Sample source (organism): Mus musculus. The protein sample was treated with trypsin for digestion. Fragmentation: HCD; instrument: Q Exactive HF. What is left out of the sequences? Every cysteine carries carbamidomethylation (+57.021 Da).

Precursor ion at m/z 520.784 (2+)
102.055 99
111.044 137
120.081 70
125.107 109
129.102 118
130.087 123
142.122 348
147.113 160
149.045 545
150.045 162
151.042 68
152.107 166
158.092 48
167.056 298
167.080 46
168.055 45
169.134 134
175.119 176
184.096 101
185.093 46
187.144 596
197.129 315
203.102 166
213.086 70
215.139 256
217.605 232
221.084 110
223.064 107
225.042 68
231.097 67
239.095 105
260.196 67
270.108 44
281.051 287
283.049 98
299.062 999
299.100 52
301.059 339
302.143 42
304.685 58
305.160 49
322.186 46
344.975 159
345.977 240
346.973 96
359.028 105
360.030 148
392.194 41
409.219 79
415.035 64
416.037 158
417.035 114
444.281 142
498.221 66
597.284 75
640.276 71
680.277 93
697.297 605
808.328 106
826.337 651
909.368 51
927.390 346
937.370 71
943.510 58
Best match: PGDK(succ)VPSIK
Est. probability: 40%
Not ruled out: other (prob. 60%)
Neutral mass: 1039.553 Da
Annotation:
147.113 → y1
260.196 → y2
444.281 → y4
943.510 → y8
270.108 → b3
498.221 → b4
597.284 → b5
129.102 → y1-H2O
130.087 → y1-NH3